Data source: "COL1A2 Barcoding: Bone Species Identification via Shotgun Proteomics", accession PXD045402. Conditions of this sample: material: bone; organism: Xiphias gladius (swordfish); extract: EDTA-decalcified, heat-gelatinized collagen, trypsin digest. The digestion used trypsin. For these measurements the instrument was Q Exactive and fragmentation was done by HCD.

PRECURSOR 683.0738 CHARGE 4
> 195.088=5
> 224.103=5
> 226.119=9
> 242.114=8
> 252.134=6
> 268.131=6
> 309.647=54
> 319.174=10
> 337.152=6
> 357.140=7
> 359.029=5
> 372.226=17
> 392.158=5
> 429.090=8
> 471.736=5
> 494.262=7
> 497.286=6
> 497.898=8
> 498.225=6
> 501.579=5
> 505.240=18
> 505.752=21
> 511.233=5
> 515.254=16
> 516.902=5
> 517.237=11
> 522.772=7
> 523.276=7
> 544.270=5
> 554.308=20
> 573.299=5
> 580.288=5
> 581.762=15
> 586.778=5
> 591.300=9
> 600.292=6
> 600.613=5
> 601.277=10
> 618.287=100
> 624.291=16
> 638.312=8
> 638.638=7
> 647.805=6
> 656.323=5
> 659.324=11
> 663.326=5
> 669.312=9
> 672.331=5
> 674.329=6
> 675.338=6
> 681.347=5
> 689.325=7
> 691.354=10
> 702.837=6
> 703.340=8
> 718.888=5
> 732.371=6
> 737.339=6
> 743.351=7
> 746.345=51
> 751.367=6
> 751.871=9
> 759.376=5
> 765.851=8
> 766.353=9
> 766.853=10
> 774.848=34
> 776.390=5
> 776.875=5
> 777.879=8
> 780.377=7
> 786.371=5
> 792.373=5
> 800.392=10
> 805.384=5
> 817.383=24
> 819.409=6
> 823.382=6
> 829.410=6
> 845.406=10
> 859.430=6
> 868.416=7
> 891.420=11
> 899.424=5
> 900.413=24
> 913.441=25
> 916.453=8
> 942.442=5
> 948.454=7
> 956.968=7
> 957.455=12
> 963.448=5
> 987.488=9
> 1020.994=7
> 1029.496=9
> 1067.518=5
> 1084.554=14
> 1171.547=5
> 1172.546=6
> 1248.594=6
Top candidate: QGPGGPSGERGPP[+15.9949]GPM[+15.9949]GPPGLAGAP[+15.9949]GESGR (confidence 0.10); alternatively QGP[+15.9949]GGPSGERGPPGPM[+15.9949]GPPGLAGAP[+15.9949]GESGR (confidence 0.05); alternatively QGPGGPSGERGPP[+15.9949]GP[+15.9949]MGPPGLAGAP[+15.9949]GESGR (confidence 0.05); alternatively QGP[+15.9949]GGPSGERGPP[+15.9949]GPMGPPGLAGAP[+15.9949]GESGR (confidence 0.05); alternatively another sequence or form (confidence 0.75)
The site of the modification is ambiguous.
Measured neutral mass: 2728.266 Da
Fragment ions (top candidate): 618.287 [y6], 309.647 [y6 2+], 746.345 [y8], 774.848 [b17 2+], 913.441 [y10-NH3], 900.413 [b20 2+], 817.383 [y9], 505.240 [y5], 624.291 [b14 2+], 1084.554 [y12], 891.420 [b20-H2O 2+], 766.853 [b17-H2O 2+ 13C2], 319.174 [y3], 591.300 [y13 2+], 766.353 [b17-H2O 2+ 13C], 987.488 [y11], 242.114 [internal GPS], 765.851 [b17-H2O 2+], 956.968 [b21 2+], 1020.994 [b23 2+], 689.325 [y7], 948.454 [b21-NH3 2+], 1172.546 [b13-H2O], 823.382 [b18 2+], 252.134 [internal GPP], 268.131 [internal GPP[+15.9949]], 737.339 [b16-H2O 2+], 224.103 [internal GPS-H2O], 1067.518 [y12-NH3], 586.778 [b13-H2O 2+]